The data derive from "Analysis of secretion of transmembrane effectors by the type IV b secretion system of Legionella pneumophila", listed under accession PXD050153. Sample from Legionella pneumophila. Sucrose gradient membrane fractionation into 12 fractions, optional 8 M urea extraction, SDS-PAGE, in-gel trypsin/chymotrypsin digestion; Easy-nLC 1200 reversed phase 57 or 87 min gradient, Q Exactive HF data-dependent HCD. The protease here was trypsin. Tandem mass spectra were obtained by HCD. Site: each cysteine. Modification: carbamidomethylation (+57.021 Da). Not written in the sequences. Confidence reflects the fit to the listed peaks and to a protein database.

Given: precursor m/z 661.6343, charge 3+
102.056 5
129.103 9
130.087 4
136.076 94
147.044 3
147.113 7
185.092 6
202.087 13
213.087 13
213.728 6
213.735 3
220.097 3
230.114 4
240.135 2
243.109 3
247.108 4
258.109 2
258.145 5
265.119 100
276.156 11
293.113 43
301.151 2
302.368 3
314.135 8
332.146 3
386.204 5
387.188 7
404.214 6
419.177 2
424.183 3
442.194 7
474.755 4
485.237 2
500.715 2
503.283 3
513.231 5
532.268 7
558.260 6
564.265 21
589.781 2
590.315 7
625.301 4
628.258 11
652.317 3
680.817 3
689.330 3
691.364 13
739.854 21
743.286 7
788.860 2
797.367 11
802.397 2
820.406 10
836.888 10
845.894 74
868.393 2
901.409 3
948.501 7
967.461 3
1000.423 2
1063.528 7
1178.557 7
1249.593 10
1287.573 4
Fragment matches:
  147.113 y1
  276.156 y2
  404.214 y3
  503.283 y4
  590.315 y5
  691.364 y6
  820.406 y7
  948.501 y8
  474.755 y8²⁺
  1063.528 y9
  532.268 y9²⁺
  1178.557 y10
  589.781 y10²⁺
  1249.593 y11
  625.301 y11²⁺
  689.330 y12²⁺
  739.854 y13²⁺
  797.367 y14²⁺
  845.894 y15²⁺
  564.265 y15³⁺
  293.113 b2
  129.103 y1-H2O
  130.087 y1-NH3
  258.145 y2-H2O
  386.204 y3-H2O
  387.188 y3-NH3
  802.397 y7-H2O
  680.817 y12-NH3²⁺
  788.860 y14-NH3²⁺
  836.888 y15-H2O²⁺
  901.409 y16-H2O²⁺
  265.119 a2
  185.092 internal-PD-CO
  213.087 internal-PD
  230.114 internal-TQ
  258.109 internal-QE
  301.151 internal-TQA
  314.135 internal-PDT
  442.194 internal-PDTQ
  513.231 internal-PDTQA
  628.258 internal-PDTQAD
  102.056 imm(E)
  136.076 imm(Y)
Plausible peptides:
1. YEPDTQADDKETSVQEK - 99%
Calculated monoisotopic mass: 1981.8753 Da | Explained intensity: 88% | Cleavages seen: 15 of 16 | Measured neutral mass: 1981.881 Da